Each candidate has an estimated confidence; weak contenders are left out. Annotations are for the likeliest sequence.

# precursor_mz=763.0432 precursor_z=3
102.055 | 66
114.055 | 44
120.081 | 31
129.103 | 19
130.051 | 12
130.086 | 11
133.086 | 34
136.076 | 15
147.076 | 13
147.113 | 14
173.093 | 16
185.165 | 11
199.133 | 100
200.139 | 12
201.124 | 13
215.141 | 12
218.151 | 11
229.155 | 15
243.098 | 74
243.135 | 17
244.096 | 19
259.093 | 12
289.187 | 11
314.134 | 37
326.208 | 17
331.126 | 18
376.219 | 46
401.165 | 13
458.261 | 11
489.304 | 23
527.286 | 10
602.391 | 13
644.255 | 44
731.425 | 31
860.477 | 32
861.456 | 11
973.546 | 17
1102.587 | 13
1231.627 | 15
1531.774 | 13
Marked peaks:
mz,ion
147.113,y1
218.151,y2
289.187,y3
376.219,y4
489.304,y5
602.391,y6
731.425,y7
860.477,y8
973.546,y9
1102.587,y10
1231.627,y11
114.055,b1
243.098,b2
314.134,b3
401.165,b4
644.255,b6
129.103,y1-H2O
130.086,y1-NH3
200.139,y2-H2O
201.124,y2-NH3
215.141,int(EI-CO)
243.135,int(EI)
259.093,int(EE)
331.126,int(SNE)
102.055,imm E
Rank 1: [Acetyl]-AEASNEIADLEELEELLSAAK
Posterior probability: 99%
Competing matches: n/a
PTMs: acetylation on the N-terminus
Calculated mass: 2286.1115 Da
Precursor error: -1.6 ppm
Explained intensity: 65%
Backbone bonds with an ion: 16 of 20
Neutral mass: 2286.108 Da
Stretches of unproven order: N5-E6, I7-L10

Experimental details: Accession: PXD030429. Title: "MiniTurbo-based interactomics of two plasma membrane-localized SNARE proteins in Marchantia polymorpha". The origin of the sample is Marchantia polymorpha. Streptavidin or Myc-Trap pulldown, on-bead trypsin digestion, stage-tip desalting; nanoLC C18 (EASY-nLC) coupled to Q Exactive (Plus), DDA Top10/Top15 HCD. Protease: trypsin. These are HCD spectra acquired on Q Exactive.